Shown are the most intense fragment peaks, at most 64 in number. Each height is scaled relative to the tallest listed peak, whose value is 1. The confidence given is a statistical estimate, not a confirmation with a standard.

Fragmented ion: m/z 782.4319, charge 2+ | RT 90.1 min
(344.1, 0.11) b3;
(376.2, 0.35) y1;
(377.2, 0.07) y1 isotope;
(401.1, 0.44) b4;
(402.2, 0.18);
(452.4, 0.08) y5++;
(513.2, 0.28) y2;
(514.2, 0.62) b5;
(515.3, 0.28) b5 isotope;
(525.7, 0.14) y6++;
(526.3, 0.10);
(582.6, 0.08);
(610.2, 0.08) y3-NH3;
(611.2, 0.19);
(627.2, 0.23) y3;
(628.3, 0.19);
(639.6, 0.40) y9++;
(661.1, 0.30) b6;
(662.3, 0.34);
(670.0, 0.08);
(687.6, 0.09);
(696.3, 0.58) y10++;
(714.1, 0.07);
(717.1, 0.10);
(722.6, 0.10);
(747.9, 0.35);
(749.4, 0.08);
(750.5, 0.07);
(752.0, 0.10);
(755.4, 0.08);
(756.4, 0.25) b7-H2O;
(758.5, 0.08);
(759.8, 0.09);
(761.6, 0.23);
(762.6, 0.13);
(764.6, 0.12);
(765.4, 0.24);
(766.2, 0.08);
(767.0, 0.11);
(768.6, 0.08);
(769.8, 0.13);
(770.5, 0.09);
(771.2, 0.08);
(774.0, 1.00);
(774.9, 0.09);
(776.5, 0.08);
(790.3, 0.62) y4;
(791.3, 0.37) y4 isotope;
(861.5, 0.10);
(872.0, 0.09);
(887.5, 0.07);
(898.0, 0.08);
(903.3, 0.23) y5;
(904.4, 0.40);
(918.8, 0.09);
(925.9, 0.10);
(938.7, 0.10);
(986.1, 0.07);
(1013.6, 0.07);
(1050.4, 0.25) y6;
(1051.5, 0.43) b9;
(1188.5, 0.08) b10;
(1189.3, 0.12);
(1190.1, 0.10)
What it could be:
- [Acetyl]-MIGGLFIYNHK[TMT6plex] | 99%
Calculated monoisotopic mass: 1562.8482 Da
Share of listed intensity explained: 50%
Cleavages seen: 10 of 10
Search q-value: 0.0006
Source protein: AP-2 complex subunit mu (Ap2m1, P84091)
Protein positions: 1-11
Taxon: Mus musculus
Neutral mass: 1562.849 Da
Residues the ladder does not order: none

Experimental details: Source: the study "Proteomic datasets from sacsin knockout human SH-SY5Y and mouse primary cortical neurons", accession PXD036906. The sample was prepared from Mus musculus. Cleaved with trypsin. Fragmentation type: CID. Fragment m/z values are accurate only to about 0.5.